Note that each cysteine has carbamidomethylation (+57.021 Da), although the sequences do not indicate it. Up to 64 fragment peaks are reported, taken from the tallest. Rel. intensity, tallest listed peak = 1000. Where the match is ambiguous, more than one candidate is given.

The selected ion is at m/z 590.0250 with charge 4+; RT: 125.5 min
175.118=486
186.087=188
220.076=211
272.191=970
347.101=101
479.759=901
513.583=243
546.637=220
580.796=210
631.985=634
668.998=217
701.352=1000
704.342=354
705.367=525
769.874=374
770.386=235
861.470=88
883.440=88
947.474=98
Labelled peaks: 175.118 y1; 272.191 y4^2; 701.352 y12^2; 769.874 y13^2; 513.583 y13^3; 883.440 y16^2; 947.474 y18^2; 631.985 y18^3; 220.076 a2; 186.087 internal GAG
Sequence: CSSEGAGGLHGLEEEGEDIRVR
Confidence: 0.90
PTMs: only the fixed ones
Chemical formula: C94H153N31O38S
Monoisotopic mass: 2356.0714 Da
Source protein: ADP-ribose pyrophosphatase (nudF, Q88DA8)

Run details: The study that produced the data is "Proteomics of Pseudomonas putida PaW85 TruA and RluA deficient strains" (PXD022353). Sample organism: Pseudomonas putida KT2440. Sample conditions: strain: PaW85 (KT2440 isogenic); material: whole cells; genotype: truA deletion; medium: M9 glucose + casamino acids; time: mid-log phase. Protein digestion was performed with trypsin. Mass spectrometer: LTQ Orbitrap XL.